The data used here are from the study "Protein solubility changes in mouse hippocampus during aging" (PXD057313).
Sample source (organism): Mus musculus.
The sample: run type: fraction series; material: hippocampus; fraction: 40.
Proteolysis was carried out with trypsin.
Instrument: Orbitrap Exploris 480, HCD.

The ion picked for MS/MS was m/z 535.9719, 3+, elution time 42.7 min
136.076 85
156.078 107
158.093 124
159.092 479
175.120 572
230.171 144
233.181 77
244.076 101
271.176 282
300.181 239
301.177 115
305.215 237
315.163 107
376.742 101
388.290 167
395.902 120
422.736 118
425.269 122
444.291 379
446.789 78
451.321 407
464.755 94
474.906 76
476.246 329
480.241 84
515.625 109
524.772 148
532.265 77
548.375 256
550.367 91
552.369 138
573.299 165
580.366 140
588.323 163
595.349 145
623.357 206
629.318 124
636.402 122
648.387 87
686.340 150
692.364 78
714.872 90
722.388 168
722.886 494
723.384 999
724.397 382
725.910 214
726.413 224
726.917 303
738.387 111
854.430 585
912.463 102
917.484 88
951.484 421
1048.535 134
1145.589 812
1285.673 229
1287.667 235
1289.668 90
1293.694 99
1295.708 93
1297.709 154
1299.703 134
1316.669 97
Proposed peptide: (tmtpro)-RPPPPAGPGGGWR, confident
Error: +4.9 ppm
Backbone bonds with an ion: 10 of 12
Protein match: IQ motif and Sec7 domain 2 (Iqsec2, A0A9L6KDT1)
Location: 22-34
Taxon: Mus musculus
Ions assigned: y12 at 1145.589 | y9 at 854.430 | y1 at 175.120 | immonium W at 159.092 | y10 at 951.484 | y10++ at 476.246 | b2-NH3++ at 271.176 | intact tag at 305.215 | b11++ at 623.357 | y12++ at 573.299 | y7 at 686.340 | y11++ at 524.772 | y11 at 1048.535 | y6 at 629.318 | y1-NH3 at 158.093 | b5++ at 425.269 | y6++ at 315.163 | b4++ at 376.742 | y5 at 532.265